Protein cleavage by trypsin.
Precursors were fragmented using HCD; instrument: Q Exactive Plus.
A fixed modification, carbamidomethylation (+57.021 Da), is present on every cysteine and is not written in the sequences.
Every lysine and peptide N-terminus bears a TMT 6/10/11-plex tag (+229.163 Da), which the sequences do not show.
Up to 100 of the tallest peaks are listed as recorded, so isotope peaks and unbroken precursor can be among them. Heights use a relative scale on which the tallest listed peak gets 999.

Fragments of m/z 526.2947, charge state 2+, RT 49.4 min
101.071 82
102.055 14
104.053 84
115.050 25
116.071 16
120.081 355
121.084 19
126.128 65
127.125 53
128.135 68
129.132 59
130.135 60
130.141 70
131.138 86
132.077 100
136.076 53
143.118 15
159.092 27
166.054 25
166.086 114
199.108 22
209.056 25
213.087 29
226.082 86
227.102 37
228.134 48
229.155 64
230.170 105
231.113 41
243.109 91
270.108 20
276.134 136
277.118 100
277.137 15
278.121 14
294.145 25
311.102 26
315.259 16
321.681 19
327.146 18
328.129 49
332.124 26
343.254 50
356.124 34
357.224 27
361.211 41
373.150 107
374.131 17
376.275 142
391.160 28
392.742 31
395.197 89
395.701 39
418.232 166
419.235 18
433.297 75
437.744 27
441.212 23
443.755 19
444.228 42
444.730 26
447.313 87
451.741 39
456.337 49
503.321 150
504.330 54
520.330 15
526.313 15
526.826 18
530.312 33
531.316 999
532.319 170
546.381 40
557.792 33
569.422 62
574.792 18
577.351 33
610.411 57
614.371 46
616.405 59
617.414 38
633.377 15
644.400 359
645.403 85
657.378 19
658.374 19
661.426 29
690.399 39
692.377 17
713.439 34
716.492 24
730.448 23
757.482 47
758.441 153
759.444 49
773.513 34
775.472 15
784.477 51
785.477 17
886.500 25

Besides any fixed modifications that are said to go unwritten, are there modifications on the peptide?
No reportable modification.

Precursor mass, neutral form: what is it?
The value is 1050.575 Da, the product of (m/z − 1.00728) and 2.

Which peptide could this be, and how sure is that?
1) MGLINQF | very high

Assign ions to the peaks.
166.086  y(1)
294.145  y(2)
361.211  b(1)
418.232  b(2)
531.316  b(3)
644.400  b(4)
758.441  b(5)
886.500  b(6)
276.134  y(2)-H2O
277.118  y(2)-NH3
391.160  y(3)-NH3
503.321  a(3)
616.405  a(4)
730.448  a(5)
228.134  int IN
243.109  int NQ
101.071  imm(Q)
104.053  imm(M)
120.081  imm(F)
230.170  whole tag
126.128  reporter
127.125  reporter
128.135  reporter
129.132  reporter
130.135  reporter
130.141  reporter
131.138  reporter
121.084  imm(F) 13C
277.137  y(2)-H2O 13C
278.121  y(2)-NH3 13C
419.235  b(2) 13C
532.319  b(3) 13C
617.414  a(4) 13C
645.403  b(4) 13C
759.444  b(5) 13C